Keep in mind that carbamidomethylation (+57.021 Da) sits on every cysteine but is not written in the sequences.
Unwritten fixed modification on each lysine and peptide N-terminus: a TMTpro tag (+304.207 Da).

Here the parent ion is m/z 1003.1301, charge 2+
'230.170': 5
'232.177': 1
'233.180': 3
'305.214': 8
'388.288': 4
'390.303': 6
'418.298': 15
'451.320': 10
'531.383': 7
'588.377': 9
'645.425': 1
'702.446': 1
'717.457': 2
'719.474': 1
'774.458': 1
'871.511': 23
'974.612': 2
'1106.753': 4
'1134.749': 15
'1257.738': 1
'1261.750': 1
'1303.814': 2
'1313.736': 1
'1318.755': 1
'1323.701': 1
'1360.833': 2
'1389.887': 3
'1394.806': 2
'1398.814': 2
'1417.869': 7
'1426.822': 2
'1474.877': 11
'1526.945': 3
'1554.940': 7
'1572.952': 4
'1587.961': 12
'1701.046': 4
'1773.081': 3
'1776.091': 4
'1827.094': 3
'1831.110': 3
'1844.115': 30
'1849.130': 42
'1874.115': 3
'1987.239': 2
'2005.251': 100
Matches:
1. IIGGGKPWHK	99%
Molecular formula: C76[13C]21H156N18[15N]6O20
Theoretical neutral mass: 2004.2454 Da
Share of listed intensity explained: 66%
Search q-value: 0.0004
Species: Python bivittatus
Order not shown by the fragments: none
Fragment ions:
'230.170': 5 (?)
'232.177': 1 (?)
'233.180': 3 (?)
'305.214': 8 (tag ion)
'388.288': 4 (?)
'390.303': 6 (a1)
'418.298': 15 (b1)
'451.320': 10 (y1)
'531.383': 7 (b2)
'588.377': 9 (y2)
'645.425': 1 (b4)
'702.446': 1 (b5)
'717.457': 2 (?)
'719.474': 1 (?)
'774.458': 1 (y3)
'871.511': 23 (y4)
'974.612': 2 (?)
'1106.753': 4 (a6)
'1134.749': 15 (b6)
'1257.738': 1 (?)
'1261.750': 1 (?)
'1303.814': 2 (y5)
'1313.736': 1 (?)
'1318.755': 1 (?)
'1323.701': 1 (?)
'1360.833': 2 (y6)
'1389.887': 3 (a8)
'1394.806': 2 (?)
'1398.814': 2 (?)
'1417.869': 7 (b8)
'1426.822': 2 (?)
'1474.877': 11 (y8)
'1526.945': 3 (a9)
'1554.940': 7 (b9)
'1572.952': 4 (?)
'1587.961': 12 (y9)
'1701.046': 4 (?)
'1773.081': 3 (?)
'1776.091': 4 (?)
'1827.094': 3 (?)
'1831.110': 3 (?)
'1844.115': 30 (?)
'1849.130': 42 (?)
'1874.115': 3 (?)
'1987.239': 2 (?)
'2005.251': 100 (precursor)

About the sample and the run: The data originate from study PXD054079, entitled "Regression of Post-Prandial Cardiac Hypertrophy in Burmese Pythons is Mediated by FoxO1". Sample: Python bivittatus. Sample details: material: heart ventricle tissue; mixed: pooled feeding timepoints (TMT multiplex). The sample was digested using trypsin. Instrument: Q Exactive HF-X. Charge deconvolution was applied to those fragments whose charge was readable.